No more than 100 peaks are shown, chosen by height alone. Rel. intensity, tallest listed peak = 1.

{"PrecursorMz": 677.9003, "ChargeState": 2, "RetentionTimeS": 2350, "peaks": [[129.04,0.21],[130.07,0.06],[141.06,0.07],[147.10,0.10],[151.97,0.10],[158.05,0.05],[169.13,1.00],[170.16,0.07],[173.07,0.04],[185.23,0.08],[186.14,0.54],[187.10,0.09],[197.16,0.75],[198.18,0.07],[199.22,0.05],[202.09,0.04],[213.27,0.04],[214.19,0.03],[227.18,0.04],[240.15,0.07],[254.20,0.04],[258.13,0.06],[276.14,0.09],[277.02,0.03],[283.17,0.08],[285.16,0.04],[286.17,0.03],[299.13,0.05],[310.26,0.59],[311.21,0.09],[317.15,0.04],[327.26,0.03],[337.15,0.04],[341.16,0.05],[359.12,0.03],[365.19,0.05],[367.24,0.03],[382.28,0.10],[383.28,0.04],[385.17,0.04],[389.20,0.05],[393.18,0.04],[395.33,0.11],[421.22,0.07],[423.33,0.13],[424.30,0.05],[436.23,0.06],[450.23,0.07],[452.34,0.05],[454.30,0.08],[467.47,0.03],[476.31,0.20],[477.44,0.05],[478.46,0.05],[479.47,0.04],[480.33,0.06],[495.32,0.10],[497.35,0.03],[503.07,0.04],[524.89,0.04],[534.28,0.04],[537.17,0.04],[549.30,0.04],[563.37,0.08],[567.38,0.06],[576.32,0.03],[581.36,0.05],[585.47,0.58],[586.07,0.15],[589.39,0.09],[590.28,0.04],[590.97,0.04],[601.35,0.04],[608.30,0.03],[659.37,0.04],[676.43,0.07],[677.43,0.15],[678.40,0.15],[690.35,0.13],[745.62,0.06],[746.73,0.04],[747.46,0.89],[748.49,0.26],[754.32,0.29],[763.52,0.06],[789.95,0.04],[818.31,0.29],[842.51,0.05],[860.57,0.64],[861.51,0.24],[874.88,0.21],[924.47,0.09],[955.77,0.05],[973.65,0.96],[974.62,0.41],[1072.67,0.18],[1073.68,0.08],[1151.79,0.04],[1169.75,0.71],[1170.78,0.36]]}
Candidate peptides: {"GQPVLIGTISIEK": 0.99}
Modified residues: none
Chemical formula: C61H107N15O19
Monoisotopic mass: 1353.7868 Da
Precursor error: -0.5 ppm
Matched intensity: 55%
Bonds covered: 11 of 12
Protein match: Protein translocase subunit SecA (secA, B8I1Y5)
Taxon: Ruminiclostridium cellulolyticum
Measured neutral mass: 1353.786 Da
Residues whose order the peaks leave open: G1-Q2
Annotated peaks: b2-17 (169.13) | y9 (973.65) | y7 (747.46) | y11 (1169.75) | y8 (860.57) | y11^2 (585.47) | b2 (186.14) | y9 iso1 (974.62) | y11 iso1 (1170.78) | y1-18 (129.04) | y4 (476.31) | y10 (1072.67) | y6 (690.35) | b5 (495.32) | b4 (382.28) | y1 (147.10) | y2 (276.14) | y5 (589.39) | b3 (283.17) | y10 iso1 (1073.68) | y8-18 (842.51) | y3 (389.20) | b4-17 (365.19) | a2 (158.05) | y11-18 (1151.79) | y5 iso1 (590.28) | b4 iso1 (383.28)

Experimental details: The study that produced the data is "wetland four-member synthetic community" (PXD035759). Conditions of this sample: organism: Ruminiclostridium cellulolyticum + Desulfovibrio vulgaris + Methanospirillum hungatei + Methanosaeta concilii; strain: H10 + Hildenborough + JF-1 + GP6; material: cells (quad-culture cell pellet); medium: modified VM medium with 10 g/L cellulose. Digested with trypsin. Instrument = LTQ Orbitrap Elite; fragmentation = HCD. Fragment tolerance: 0.5 m/z.